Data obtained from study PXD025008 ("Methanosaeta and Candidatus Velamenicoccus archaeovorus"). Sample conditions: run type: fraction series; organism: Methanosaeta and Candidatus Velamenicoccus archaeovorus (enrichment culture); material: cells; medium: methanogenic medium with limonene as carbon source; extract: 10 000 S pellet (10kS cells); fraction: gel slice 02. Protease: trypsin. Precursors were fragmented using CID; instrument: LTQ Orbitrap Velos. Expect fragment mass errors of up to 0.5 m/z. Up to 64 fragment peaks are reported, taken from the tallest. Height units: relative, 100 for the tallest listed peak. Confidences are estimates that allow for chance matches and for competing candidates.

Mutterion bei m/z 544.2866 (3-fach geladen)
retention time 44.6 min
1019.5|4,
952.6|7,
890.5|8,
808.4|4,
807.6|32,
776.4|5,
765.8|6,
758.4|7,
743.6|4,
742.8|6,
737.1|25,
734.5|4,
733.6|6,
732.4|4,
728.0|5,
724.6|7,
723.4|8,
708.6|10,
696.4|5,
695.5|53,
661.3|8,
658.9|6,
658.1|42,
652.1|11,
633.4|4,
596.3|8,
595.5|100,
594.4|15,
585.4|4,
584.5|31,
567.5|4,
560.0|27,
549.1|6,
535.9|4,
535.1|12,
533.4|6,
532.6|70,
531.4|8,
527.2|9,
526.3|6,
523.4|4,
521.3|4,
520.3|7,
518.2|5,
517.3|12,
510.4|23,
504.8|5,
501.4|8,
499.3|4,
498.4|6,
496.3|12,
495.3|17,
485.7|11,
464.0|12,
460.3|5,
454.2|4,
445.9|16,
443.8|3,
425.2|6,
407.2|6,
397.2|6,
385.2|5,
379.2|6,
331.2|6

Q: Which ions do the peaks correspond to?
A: 595.5: y10^2, 695.5: y12^2, 560.0: y9^2, 510.4: y8^2, 495.3: b5-18, 445.9: y7^2, 594.4: b6-18, 464.0: y12^3, 485.7: b9^2, 652.1: y11^2, 501.4: y8-18^2, 890.5: y7, 661.3: y5, 758.4: y6-18, 425.2: b4-17, 498.4: y4, 776.4: y6, 385.2: y3, 1019.5: y8

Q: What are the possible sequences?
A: QLSIAVENDYLTHK (prob. 0.99)

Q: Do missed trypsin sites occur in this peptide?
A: No, none.

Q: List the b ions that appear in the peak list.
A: b9.